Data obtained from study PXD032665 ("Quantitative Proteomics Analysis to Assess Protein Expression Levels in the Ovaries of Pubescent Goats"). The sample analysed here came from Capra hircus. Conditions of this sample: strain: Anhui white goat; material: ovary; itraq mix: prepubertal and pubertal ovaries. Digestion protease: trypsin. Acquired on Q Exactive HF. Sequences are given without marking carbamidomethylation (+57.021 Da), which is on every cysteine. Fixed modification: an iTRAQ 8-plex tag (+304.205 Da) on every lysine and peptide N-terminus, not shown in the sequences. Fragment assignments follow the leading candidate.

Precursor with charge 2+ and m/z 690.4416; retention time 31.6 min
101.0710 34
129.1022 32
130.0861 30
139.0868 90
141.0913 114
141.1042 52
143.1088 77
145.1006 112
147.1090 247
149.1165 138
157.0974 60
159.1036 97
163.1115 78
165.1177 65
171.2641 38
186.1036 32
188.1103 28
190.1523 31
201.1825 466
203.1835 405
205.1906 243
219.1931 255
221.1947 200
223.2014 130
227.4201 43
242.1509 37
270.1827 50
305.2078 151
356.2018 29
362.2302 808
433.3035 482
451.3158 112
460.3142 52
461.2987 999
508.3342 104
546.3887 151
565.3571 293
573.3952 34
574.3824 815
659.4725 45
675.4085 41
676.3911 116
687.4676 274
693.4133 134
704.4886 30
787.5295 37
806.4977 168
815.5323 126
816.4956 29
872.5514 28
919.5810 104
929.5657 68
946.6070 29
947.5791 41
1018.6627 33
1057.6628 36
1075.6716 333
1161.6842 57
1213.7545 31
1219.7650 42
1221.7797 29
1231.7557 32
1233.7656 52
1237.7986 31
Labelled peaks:
ion	m/z
immonium Q	101.0710
tag ion	305.2078
b1	362.2302
a2	433.3035
y1	451.3158
b2	461.2987
y2	508.3342
a3	546.3887
y3	565.3571
b3	574.3824
a4	659.4725
y4-H2O	675.4085
y4-NH3	676.3911
b4	687.4676
y4	693.4133
a5	787.5295
y5	806.4977
b5	815.5323
b6	872.5514
y6	919.5810
b7	929.5657
Rank 1: GVIIQGGK
Estimated confidence: 0.99
Mods: only the fixed ones
Precursor mass error: -5.1 ppm
Intensity explained: 56%
Backbone bonds with an ion: 7 of 7
Order not shown by the fragments: none